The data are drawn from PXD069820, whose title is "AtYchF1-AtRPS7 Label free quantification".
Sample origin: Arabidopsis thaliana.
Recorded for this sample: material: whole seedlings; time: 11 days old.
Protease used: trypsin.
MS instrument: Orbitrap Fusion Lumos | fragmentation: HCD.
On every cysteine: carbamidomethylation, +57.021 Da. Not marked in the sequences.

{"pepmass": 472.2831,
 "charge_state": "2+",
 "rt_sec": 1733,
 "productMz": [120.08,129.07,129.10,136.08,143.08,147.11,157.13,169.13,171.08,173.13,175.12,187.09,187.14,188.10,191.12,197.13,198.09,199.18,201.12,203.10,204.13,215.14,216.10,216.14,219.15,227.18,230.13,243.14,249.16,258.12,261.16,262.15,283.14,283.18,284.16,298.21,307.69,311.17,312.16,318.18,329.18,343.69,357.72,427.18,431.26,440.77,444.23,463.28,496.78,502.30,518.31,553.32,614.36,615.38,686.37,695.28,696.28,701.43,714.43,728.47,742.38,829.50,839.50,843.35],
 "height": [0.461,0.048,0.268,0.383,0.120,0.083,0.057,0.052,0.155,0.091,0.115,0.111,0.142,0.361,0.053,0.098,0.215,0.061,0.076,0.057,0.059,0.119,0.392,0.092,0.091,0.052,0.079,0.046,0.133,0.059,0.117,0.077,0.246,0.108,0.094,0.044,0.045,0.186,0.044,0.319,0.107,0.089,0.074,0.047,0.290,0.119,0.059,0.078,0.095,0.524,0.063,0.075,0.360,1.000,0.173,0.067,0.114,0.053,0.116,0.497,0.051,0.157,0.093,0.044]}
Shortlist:
1) NTILALGGGK, probability 99%
Elemental formula: C41H74N12O13; Calculated mass: 942.5498 Da; Explained intensity: 53%; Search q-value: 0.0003; Neutral mass: 942.552 Da; Order not shown by the fragments: N1-T2
Annotated peaks: {"129.10": "y1-H2O", "147.11": "y1", "187.14": "internal-TI-CO", "188.10": "a2", "197.13": "internal-TI-H2O", "198.09": "b2-H2O", "199.18": "internal-IL-CO", "204.13": "y2", "215.14": "internal-TI", "216.10": "b2", "216.14": "y5++", "227.18": "internal-IL", "261.16": "y3", "298.21": "internal-ILA", "311.17": "b3-H2O", "312.16": "b3-NH3", "318.18": "y4", "329.18": "b3", "431.26": "y5", "463.28": "parent-H2O++", "502.30": "y6", "615.38": "y7", "728.47": "y8"}